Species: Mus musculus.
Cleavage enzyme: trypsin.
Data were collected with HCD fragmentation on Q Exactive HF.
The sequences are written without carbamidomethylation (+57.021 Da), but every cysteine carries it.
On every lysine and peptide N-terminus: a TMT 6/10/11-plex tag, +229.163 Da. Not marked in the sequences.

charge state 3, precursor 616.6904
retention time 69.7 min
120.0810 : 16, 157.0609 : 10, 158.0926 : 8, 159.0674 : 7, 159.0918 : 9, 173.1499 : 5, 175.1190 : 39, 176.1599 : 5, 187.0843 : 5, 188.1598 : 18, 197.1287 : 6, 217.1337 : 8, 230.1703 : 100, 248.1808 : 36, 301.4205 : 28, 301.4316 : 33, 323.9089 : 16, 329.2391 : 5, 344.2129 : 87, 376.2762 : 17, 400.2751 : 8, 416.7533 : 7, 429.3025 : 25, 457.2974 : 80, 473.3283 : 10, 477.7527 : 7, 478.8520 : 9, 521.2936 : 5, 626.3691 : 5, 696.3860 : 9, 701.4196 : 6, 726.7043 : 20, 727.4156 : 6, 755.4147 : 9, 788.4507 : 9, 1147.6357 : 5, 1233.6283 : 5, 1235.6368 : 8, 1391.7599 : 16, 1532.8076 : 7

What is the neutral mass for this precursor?
Neutral mass = 3 × (m/z − 1.00728) = 1847.049 Da.

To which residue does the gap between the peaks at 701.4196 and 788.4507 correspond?
Between the peaks lies a gap of 87.0311, matching serine (S), for which the residue mass is 87.0320.

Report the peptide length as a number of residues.
Length: 11 residues.

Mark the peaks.
175.12,y1
416.75,y4^2
1147.64,y7
1391.76,y9
696.39,y9^2
344.21,b1
457.30,b2
701.42,b4
788.45,b5
158.09,y1-NH3
429.30,a2
120.08,immonium F
159.09,immonium W
230.17,intact tag

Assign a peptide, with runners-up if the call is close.
NLPFSVENKWR, 99%

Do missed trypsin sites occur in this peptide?
1, namely after K9.